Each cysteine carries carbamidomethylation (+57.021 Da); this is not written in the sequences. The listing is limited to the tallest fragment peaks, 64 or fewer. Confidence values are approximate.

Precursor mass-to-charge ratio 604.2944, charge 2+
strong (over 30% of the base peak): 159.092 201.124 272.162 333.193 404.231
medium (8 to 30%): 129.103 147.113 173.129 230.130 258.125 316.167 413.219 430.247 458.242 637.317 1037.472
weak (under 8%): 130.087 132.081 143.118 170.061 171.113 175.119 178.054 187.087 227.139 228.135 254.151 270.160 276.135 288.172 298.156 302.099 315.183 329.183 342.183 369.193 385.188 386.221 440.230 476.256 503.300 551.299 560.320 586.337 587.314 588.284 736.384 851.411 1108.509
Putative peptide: VAGEDVGTSSSAK (confident)
Modified residues: none
Formula: C48H82N14O22
Theoretical neutral mass: 1206.5728 Da
Precursor error: +1.2 ppm
Bond coverage: 7 of 12
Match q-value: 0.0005
Neutral mass: 1206.574 Da
Order not shown by the fragments: G7-A12
Annotated peaks: 147.11 is y1+ | 637.32 is y7+ | 736.38 is y8+ | 851.41 is y9+ | 1037.47 is y11+ | 1108.51 is y12+ | 171.11 is b2+ | 228.14 is b3+ | 129.10 is y1-H2O+ | 130.09 is y1-NH3+ | 201.12 is y2-NH3+ | 143.12 is a2+

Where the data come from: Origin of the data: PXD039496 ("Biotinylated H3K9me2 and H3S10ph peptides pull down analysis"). This one is from Mus musculus. The sample: strain: EGFP-SSC cell line; material: spermatogonial stem cell lysate; treatment: H3S10ph peptide bait; time: 48 h differentiation co-culture; extract: biotin-streptavidin peptide pull-down, on-bead digest. Digested with trypsin. Which instrument? Orbitrap Fusion Lumos. Multiply charged fragments may be listed at their singly charged m/z, since the data were charge-deconvoluted.